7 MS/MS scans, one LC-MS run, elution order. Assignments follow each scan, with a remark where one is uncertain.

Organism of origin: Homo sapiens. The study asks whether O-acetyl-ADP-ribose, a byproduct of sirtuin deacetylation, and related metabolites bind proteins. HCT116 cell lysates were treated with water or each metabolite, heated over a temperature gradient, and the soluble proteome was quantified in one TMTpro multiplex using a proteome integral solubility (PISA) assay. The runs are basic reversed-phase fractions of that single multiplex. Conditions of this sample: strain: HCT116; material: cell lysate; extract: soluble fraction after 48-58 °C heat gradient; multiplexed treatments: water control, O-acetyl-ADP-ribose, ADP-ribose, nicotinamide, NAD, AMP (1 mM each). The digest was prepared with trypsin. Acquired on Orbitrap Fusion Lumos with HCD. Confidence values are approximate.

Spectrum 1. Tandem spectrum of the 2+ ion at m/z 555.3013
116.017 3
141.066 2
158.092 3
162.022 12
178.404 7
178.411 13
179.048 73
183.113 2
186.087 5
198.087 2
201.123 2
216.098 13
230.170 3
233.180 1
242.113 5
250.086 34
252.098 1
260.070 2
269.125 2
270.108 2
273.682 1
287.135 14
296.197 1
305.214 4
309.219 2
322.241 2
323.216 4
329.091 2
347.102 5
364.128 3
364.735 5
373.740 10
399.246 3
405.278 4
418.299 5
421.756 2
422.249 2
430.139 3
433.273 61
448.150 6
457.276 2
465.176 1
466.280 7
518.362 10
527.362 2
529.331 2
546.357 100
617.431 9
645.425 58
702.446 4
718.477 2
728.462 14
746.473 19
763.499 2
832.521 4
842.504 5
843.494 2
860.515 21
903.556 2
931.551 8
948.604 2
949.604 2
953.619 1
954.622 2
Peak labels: y1 +C(cam) 179.048 | y2 +A 250.086 | y3 +N 364.128 | y4 +T 465.176 | b1 +(tmtpro)-Q 433.273 | b2 +L 546.357 | b3 +V 645.425 | b4 +T 746.473 | b5 +N 860.515 | b6 +A 931.551 | y3-NH3 347.102 | y4-NH3 448.150 | b2-NH3 529.331 | b4-H2O 728.462 | b5-H2O 842.504 | b5-NH3 843.494 | a1 405.278 | a2 518.362 | a3 617.431 | a4 718.477 | a5 832.521 | a6 903.556 | NA-CO internal 158.092 | VT-H2O internal 183.113 | NA internal 186.087 | TN-H2O internal 198.087 | VT internal 201.123 | TN internal 216.098 | TNA-H2O internal 269.125 | TNA internal 287.135 | whole tag 305.214
What it could be:
1. (tmtpro)-QLVTNAC(cam) [high]
Modifications: a TMTpro tag on the N-terminus and carbamidomethylation on C7
Theoretical neutral mass: 1108.5871 Da
Error: +0.8 ppm

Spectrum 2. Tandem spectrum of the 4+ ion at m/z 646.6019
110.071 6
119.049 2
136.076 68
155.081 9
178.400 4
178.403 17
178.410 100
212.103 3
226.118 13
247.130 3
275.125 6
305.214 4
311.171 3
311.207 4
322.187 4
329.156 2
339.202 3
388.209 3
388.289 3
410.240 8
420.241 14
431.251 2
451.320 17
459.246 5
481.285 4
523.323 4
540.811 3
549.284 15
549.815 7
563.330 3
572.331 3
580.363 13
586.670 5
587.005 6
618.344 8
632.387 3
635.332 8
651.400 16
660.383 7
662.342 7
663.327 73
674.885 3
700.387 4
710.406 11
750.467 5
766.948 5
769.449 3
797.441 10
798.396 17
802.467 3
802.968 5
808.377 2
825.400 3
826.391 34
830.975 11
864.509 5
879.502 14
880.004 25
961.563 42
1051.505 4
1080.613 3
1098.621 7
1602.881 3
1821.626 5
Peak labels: y1 +K(tmtpro) 451.320 | y2 +E 580.363 | y3 +A 651.400 | y4 +V 750.467 | y5 +N 864.509 | y6 +P 961.563 | y6 2+ 481.285 | y7 +H 1098.621 | y7 2+ 549.815 | y8 2+ +H 618.344 | y9 2+ +I 674.885 | y10 2+ +A 710.406 | y11 2+ +I 766.948 | y12 2+ +A 802.467 | y13 2+ +G 830.975 | y14 2+ +P 879.502 | y14 3+ 586.670 | b1 +(tmtpro)-D 420.241 | b2 +Q(deam) 549.284 | b3 +N 663.327 | b4 +Y 826.391 | b7 +PGA 1051.505 | y7-H2O 1080.613 | y7-H2O 2+ 540.811 | b4-H2O 808.377 | a3 635.332 | a4 798.396 | PG internal 155.081 | PN internal 212.103 | PGA internal 226.118 | HH-CO internal 247.130 | HH internal 275.125 | PNV internal 311.171 | AIH internal 322.187 | PGAI internal 339.202 | IHH internal 388.209 | PGAIA internal 410.240 | AIHH internal 459.246 | PGAIAI internal 523.323 | H immonium 110.071 | Y immonium 136.076 | whole tag 305.214 | y14 3+ M+1 587.005 | y12 2+ M+1 802.968 | y14 2+ M+1 880.004
What it could be:
1. (tmtpro)-DQ(deam)NYPGAIAIHHPNVAEK(tmtpro) [fairly high]
2. (tmtpro)-DQN(deam)YPGAIAIHHPNVAEK(tmtpro) [very low]
Positional isomers that this scan does not fully resolve.
Modifications: a TMTpro tag on the N-terminus, deamidation on Q2 and a TMTpro tag on K18
Theoretical neutral mass: 2582.3738 Da
Error: +1.8 ppm

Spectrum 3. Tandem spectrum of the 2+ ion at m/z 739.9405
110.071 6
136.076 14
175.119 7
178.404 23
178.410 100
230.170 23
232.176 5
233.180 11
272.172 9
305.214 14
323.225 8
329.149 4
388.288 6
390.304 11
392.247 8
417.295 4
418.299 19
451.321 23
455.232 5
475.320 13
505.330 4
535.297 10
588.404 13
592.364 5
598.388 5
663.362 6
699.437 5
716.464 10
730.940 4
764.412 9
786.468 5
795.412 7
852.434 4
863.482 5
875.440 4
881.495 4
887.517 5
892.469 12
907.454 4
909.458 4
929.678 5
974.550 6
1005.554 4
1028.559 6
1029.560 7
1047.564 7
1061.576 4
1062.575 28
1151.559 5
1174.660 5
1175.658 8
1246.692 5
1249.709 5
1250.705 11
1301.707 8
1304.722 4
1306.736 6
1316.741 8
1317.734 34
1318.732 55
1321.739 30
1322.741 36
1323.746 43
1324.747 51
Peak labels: y1 +K(tmtpro) 451.321 | y2 +F 598.388 | y3 +T 699.437 | y4 +S 786.468 | y5 +T 887.517 | y6 +S 974.550 | b1 +(tmtpro)-S 392.247 | b2 +L 505.330 | b3 +S 592.364 | b6 +TST 881.495 | b7 +F 1028.559 | b6-H2O 863.482 | prec-H2O 2+ 730.940 | whole tag 305.214 | b7 M+1 1029.560
What it could be:
1. (tmtpro)-SLSTSTFK(tmtpro) [fairly high]
Modifications: a TMTpro tag on the N-terminus and a TMTpro tag on K8
Theoretical neutral mass: 1477.8637 Da
Error: +1.8 ppm

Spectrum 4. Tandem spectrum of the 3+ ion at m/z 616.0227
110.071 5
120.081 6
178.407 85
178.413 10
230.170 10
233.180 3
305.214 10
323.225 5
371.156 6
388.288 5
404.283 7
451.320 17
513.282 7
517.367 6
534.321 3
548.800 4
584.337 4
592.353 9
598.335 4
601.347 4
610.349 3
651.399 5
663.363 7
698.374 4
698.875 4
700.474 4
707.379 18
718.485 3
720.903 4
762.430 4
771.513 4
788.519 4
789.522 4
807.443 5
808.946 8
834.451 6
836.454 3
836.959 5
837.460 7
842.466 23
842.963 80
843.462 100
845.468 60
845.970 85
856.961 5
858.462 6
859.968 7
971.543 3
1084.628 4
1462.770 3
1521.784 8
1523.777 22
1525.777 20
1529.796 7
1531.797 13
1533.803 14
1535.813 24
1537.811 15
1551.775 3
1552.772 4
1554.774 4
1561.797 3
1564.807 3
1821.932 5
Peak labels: nothing assigned
What it could be: unassigned

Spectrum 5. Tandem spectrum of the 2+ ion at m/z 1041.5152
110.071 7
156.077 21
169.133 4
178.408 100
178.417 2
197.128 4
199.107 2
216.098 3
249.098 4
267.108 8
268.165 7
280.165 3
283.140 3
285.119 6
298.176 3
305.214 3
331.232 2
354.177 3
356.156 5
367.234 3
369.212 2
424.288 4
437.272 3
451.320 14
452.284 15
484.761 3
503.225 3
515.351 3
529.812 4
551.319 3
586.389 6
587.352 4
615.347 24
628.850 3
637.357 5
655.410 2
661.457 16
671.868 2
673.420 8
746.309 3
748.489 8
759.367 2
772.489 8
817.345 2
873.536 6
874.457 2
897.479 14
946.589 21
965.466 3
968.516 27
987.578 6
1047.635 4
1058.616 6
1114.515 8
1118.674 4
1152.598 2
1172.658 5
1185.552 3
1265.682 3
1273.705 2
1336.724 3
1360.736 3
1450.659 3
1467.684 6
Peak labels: y1 +H 156.077 | y2 +E 285.119 | y3 +A 356.156 | y4 +F 503.225 | y6 +EN 746.309 | y7 +A 817.345 | y10 +PSL 1114.515 | y11 +A 1185.552 | y14 +PGQ 1467.684 | b1 +(tmtpro)-F 452.284 | b2 +Y 615.347 | b5 +PGQ 897.479 | b6 +A 968.516 | b8 +PS 1152.598 | b9 +L 1265.682 | b10 +A 1336.724 | y2-H2O 267.108 | y14-NH3 1450.659 | a1 424.288 | a2 587.352 | PSL-H2O internal 280.165 | PGQ internal 283.140 | PSL internal 298.176 | PGQA internal 354.177 | APSL internal 369.212 | H immonium 110.071 | whole tag 305.214
What it could be:
1. (tmtpro)-FYPGQAPSLAENFAEH [high]
Modifications: a TMTpro tag on the N-terminus
Theoretical neutral mass: 2081.0179 Da
Error: -1.0 ppm

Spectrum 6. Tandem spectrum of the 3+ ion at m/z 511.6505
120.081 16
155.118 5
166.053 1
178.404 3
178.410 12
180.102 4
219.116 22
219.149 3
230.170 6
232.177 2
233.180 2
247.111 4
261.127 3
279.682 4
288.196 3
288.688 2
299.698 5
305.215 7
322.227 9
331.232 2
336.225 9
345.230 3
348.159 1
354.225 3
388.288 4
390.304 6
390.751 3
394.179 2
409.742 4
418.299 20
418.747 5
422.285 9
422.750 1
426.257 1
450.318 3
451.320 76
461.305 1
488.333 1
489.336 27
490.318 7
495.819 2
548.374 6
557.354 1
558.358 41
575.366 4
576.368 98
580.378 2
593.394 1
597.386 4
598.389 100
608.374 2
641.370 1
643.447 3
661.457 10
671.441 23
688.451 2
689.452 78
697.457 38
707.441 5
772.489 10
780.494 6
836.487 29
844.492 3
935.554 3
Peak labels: y1 +K(tmtpro) 451.320 | y2 +F 598.389 | y2 2+ 299.698 | y3 +V 697.457 | y4 +M(ox) 844.492 | y4 2+ 422.750 | b1 +(tmtpro)-I 418.299 | b2 +A 489.336 | b3 +S 576.368 | b4 +I 689.452 | b5 +M(ox) 836.487 | b6 +V 935.554 | y2-H2O 580.378 | y4-CH4SO 780.494 | y4-CH4SO 2+ 390.751 | b3-H2O 558.358 | b4-H2O 671.441 | b5-CH4SO 772.489 | a1 390.304 | a3 548.374 | a4 661.457 | prec-CH4SO 3+ 490.318 | M(ox)V-CO internal 219.116 | M(ox)V internal 247.111 | IM(ox) internal 261.127 | SIM(ox) internal 348.159 | M(ox)VF internal 394.179 | F immonium 120.081 | whole tag 305.215
What it could be:
1. (tmtpro)-IASIM(ox)VFK(tmtpro) [high]
Modifications: a TMTpro tag on the N-terminus, oxidation on M5 and a TMTpro tag on K8
Theoretical neutral mass: 1531.9293 Da
Error: +0.2 ppm

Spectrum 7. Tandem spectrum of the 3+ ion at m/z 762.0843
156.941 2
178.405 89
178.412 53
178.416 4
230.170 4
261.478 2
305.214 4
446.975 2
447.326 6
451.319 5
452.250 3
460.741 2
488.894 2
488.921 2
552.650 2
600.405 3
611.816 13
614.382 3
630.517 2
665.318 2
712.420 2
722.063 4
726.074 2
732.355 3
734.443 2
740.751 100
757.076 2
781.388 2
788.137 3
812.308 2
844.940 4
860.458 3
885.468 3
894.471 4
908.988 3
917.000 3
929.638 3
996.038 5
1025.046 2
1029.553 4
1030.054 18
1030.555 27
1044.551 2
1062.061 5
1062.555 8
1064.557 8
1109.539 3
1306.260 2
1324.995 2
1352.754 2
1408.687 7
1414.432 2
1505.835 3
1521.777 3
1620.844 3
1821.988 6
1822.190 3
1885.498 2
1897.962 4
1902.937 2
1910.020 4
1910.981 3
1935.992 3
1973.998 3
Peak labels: y1 +K(tmtpro) 451.319 | y2 +Y 614.382 | y7 1109.539 | y8 2+ +I 611.816 | y10 +GE 1408.687 | y11 +L 1521.777 | y12 +V 1620.844 | y13 2+ +V 860.458 | y14 2+ +I 917.000 | b1 +(tmtpro)-M(ox) 452.250 | b3-CH4SO 600.405 | prec-CH4SO 3+ 740.751 | whole tag 305.214
What it could be:
1. (tmtpro)-M(ox)IVVLGEIGGTEEYK(tmtpro) with a sodium ion in place of a proton (+21.982 Da) (unlocalised) [low]